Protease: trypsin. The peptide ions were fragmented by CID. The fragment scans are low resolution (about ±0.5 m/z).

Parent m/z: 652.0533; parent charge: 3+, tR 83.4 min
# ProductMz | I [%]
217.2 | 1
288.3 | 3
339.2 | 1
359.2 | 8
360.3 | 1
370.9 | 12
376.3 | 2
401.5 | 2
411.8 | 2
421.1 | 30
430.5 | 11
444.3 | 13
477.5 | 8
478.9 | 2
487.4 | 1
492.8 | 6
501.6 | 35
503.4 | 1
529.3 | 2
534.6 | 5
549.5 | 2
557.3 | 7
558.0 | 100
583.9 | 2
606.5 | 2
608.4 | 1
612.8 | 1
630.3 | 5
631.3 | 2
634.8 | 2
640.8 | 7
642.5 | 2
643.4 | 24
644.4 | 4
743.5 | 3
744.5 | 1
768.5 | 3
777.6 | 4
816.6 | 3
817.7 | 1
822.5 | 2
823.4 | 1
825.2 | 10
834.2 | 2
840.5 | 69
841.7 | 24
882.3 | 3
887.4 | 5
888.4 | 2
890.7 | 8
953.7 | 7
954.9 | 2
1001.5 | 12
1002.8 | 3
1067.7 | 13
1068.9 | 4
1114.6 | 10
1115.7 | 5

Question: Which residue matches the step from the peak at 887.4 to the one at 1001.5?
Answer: The gap comes to 114.1. The residue that fits is asparagine (N), residue mass 114.0.

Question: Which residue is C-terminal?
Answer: It is arginine (R).

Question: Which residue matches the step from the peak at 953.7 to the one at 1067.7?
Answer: That is a gap of 114.0, so it matches asparagine (N) (residue mass 114.0).

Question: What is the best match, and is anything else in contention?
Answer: (tmt)-IGENPFNLPLQTLIR
Match confidence: good

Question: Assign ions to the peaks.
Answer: 288.3 y2, 370.9 b5(2+), 421.1 y7(2+), 444.3 b6(2+), 477.5 y8(2+), 501.6 b7(2+), 534.6 y9(2+), 558.0 b8(2+), 630.3 y5, 631.3 y5+i, 643.4 b4, 644.4 b4+i, 743.5 y6, 744.5 y6+i, 768.5 b12-18(2+), 777.6 b12(2+), 825.2 b13-18(2+), 834.2 b13(2+), 840.5 y7, 841.7 y7+i, 887.4 b6, 888.4 b6+i, 890.7 b14(2+), 953.7 y8, 1001.5 b7, 1067.7 y9, 1068.9 y9+i, 1114.6 b8, 1115.7 b8+i

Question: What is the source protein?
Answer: Tyrosine-protein kinase receptor TYRO3 (TYRO3, Q06418), residues 620 to 634.

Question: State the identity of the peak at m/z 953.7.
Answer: The ion observed at m/z 953.7 is y8. It represents the last 8 residues (LPLQTLIR), charge 1+.